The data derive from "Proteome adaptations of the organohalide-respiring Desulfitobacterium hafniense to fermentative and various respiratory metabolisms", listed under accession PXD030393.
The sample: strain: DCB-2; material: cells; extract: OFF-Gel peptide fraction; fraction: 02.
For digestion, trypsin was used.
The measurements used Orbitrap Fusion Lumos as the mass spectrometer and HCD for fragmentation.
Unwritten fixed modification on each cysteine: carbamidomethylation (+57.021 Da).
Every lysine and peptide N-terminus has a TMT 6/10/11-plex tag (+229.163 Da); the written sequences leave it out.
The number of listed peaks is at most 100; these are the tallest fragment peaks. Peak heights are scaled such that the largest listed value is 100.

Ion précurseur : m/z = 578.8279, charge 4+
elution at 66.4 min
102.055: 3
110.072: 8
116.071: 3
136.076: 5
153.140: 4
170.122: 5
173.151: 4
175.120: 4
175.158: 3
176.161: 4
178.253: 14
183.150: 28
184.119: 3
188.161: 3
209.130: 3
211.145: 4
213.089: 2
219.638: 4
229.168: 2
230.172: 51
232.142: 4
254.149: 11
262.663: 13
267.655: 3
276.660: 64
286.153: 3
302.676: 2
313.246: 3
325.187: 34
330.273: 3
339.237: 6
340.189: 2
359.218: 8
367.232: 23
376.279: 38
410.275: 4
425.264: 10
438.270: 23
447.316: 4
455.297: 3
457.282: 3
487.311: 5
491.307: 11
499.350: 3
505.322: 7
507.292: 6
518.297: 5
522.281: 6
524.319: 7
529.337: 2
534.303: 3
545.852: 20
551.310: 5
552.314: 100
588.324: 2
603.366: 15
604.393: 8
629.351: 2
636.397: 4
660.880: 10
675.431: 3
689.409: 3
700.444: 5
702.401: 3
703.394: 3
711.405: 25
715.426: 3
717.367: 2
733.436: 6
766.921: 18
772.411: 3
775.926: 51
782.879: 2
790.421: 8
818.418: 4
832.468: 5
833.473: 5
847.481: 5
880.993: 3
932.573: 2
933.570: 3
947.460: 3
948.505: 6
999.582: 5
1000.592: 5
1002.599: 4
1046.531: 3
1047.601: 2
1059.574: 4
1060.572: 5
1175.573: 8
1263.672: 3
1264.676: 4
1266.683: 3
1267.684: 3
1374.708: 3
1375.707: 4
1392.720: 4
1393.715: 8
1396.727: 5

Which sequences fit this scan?
1. HANPIETDDKELDK - very high

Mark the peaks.
imm(E) = 102.055; imm(H) = 110.072; internal PI-CO = 183.150; b1++ = 184.119; internal PI = 211.145; b2++ = 219.638; tag ion = 230.172; b3-H2O++ = 267.655; b3++ = 276.660; b4++ = 325.187; a1 = 339.237; internal PIE = 340.189; b1 = 367.232; y1 = 376.279; a2 = 410.275; b2 = 438.270; internal KE = 487.311; y2 = 491.307; a3 = 524.319; b3-H2O = 534.303; y5++ = 545.852; b3 = 552.314; internal DDK = 588.324; y6++ = 603.366; y3 = 604.393; y7++ = 660.880; y8-H2O++ = 702.401; y8++ = 711.405; y4-H2O = 715.426; internal DDKE = 717.367; y4 = 733.436; y9-H2O++ = 766.921; y9++ = 775.926; y10++ = 832.468; y11++ = 880.993

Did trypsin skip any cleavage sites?
1 left uncut: after K10.

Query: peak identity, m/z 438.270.
m/z 438.270, ion b2, the first 2 residues (HA), charge 1+.

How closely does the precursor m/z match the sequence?
Calculated m/z 578.8230 implies an error of +8.5 ppm.